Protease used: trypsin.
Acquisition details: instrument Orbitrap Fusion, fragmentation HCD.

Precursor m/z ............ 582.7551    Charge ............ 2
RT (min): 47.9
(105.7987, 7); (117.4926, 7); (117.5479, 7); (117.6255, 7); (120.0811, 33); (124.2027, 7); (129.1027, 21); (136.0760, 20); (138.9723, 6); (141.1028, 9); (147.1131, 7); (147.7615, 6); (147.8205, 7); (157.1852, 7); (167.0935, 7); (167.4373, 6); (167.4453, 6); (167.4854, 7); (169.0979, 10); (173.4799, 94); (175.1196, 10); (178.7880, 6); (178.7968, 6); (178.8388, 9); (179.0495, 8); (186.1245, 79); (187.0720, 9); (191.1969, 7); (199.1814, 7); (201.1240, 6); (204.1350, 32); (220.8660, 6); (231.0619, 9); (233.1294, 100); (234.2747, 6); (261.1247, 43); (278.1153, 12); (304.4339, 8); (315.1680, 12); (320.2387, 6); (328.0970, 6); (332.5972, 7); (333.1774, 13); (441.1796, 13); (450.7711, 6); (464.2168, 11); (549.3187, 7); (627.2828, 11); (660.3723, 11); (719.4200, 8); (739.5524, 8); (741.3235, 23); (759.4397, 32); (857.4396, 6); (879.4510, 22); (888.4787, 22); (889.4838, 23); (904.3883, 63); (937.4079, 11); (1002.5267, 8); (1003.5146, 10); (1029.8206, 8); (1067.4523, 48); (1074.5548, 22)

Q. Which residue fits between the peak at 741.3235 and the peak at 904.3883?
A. The peaks are 163.0648 apart, matching tyrosine (Y) with residue mass 163.0633.

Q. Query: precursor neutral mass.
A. With 1.00728 as the proton mass, (m/z − 1.00728) × 2 = 1163.496 Da.

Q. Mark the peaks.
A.
147.1131: y1 +K
204.1350: y2 +G
333.1774: y3 +E
464.2168: y4 +M
627.2828: y5 +Y
741.3235: y6 +N
904.3883: y7 +Y
1067.4523: y8 +Y
261.1247: b2 +PY
129.1027: y1-H2O
186.1245: y2-H2O
315.1680: y3-H2O
233.1294: a2
441.1796: int YYN
136.0760: imm. Y

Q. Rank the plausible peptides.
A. PYYNYMEGK
Confidence: confident, 99%

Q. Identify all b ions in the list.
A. b2.

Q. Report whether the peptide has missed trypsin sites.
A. It has none.